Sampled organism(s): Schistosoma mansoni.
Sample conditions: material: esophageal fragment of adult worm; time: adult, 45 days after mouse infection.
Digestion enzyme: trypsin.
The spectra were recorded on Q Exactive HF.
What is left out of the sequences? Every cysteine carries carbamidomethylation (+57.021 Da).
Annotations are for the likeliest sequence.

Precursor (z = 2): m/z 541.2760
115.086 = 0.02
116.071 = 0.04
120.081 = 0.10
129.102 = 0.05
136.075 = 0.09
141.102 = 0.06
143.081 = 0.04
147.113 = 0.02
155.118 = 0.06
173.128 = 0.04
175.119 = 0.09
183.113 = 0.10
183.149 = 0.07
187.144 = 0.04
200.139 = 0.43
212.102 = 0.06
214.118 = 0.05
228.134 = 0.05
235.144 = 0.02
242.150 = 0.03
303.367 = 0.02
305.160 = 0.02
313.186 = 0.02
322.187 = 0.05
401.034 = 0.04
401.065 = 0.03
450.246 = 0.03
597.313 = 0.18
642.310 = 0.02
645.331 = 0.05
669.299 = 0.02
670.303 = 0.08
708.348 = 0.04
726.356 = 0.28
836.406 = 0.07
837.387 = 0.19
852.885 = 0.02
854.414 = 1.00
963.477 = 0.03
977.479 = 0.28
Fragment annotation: 175.119: y(1) +R | 322.187: y(2) +F | 450.246: y(3) +Q | 597.313: y(4) +F | 726.356: y(5) +E | 854.414: y(6) +Q | 228.134: b(2) +NI | 305.160: y(2)-NH3 | 708.348: y(5)-H2O | 836.406: y(6)-H2O | 837.387: y(6)-NH3 | 200.139: a(2) | 242.150: int IQ | 120.081: immonium F
Hits:
1) NIQEFQFR [0.99]
Modified residues: none | Monoisotopic mass: 1080.5352 Da | Precursor mass error: +2.0 ppm | Explained intensity: 65% | Bond coverage: 6 of 7 | Neutral mass: 1080.537 Da | Residues the ladder does not order: N1-I2